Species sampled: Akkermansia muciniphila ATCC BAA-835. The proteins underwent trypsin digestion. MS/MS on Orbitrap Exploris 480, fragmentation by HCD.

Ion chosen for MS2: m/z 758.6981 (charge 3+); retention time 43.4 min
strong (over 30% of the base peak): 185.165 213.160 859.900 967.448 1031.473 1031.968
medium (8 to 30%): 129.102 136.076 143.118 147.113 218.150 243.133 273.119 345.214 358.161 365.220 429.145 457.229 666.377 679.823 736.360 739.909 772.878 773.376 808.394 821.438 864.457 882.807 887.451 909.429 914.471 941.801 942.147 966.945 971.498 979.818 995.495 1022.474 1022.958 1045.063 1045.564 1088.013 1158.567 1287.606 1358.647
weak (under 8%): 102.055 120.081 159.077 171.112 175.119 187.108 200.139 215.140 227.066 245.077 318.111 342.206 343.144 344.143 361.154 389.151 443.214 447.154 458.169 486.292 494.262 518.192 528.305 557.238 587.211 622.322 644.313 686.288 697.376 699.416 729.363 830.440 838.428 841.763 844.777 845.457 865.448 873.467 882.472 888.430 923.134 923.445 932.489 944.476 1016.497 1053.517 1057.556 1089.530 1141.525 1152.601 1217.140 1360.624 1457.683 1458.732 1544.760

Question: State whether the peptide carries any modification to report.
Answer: None to report.

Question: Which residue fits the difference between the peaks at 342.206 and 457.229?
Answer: Gap: 115.023 | Match: aspartate (D) | Residue mass: 115.027

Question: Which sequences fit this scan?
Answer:
- VLEDVCASVAEYMKNQEFAK | 0.99

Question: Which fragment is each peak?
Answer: 147.113 [y1]; 218.150 [y2]; 365.220 [y3]; 494.262 [y4]; 622.322 [y5]; 736.360 [y6]; 864.457 [y7]; 995.495 [y8]; 1158.567 [y9]; 1287.606 [y10]; 644.313 [y10^2]; 1358.647 [y11]; 679.823 [y11^2]; 729.363 [y12^2]; 1544.760 [y13]; 772.878 [y13^2]; 808.394 [y14^2]; 859.900 [y15^2]; 909.429 [y16^2]; 966.945 [y17^2]; 1031.473 [y18^2]; 1088.013 [y19^2]; 213.160 [b2]; 342.206 [b3]; 457.229 [b4]; 129.102 [y1-H2O]; 200.139 [y2-H2O]; 1141.525 [y9-NH3]; 1022.474 [y18-H2O^2]; 1022.958 [y18-NH3^2]; 185.165 [a2]; 143.118 [VA-CO internal]; 159.077 [AS internal]; 171.112 [VA internal]; 187.108 [SV internal]; 215.140 [LE-CO internal]; 227.066 [ED-H2O internal]; 243.133 [LE internal]; 245.077 [ED internal]; 318.111 [DVC internal]; 358.161 [LED internal]; 361.154 [VCAS internal]; 389.151 [DVCA internal]; 447.154 [EDVC internal]; 102.055 [imm E]; 120.081 [imm F]; 136.076 [imm Y]; 773.376 [y13^2 iso1]; 967.448 [y17^2 iso1]; 1031.968 [y18^2 iso1]